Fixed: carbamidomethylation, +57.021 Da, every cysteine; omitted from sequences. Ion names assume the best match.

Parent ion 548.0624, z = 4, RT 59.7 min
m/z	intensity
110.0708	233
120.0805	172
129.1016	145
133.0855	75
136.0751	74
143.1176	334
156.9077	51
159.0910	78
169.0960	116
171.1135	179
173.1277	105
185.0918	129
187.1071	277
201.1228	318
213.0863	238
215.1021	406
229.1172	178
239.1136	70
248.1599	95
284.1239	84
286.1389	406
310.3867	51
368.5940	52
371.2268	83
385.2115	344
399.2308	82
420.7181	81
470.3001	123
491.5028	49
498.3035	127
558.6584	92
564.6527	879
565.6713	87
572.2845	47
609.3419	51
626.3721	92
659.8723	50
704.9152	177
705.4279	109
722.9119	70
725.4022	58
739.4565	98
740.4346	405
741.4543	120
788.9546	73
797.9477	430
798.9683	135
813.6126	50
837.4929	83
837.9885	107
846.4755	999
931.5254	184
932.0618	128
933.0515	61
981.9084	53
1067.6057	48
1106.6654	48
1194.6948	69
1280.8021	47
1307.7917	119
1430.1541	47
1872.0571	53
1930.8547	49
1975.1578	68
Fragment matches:
y2+: 248.16
y4+: 498.30
y5+: 626.37
y6+: 739.46
y11+: 1307.79
y12++: 704.92
y13++: 740.43
y14++: 797.95
y15+++: 564.65
y17++: 931.53
y18+: 1975.16
b2+: 215.10
b4+: 385.21
b16++: 846.48
y1-H2O+: 129.10
y5-NH3+: 609.34
y14-H2O++: 788.95
a2+: 187.11
internal IG-CO: 143.12
internal IG: 171.11
internal PD-CO: 185.09
internal DI-CO: 201.12
internal PD: 213.09
internal DI: 229.12
internal HT: 239.11
internal PDA: 284.12
internal DIG: 286.14
H immonium: 110.07
Peptide matches:
1. VDIGIPDATGRLEILQIHTK - 0.99
Mods: none | Chemical formula: C97H165N27O30 | Calculated monoisotopic mass: 2188.2216 Da | Precursor mass error: -0.5 ppm | Source protein: Transitional endoplasmic reticulum ATPase (VCP, P55072) | Species: Homo sapiens | Residues the ladder does not order: V1-D2, G10-I14, I17-H18, T19-K20

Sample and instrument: The sample was taken from Homo sapiens. Fragmentation technique: HCD.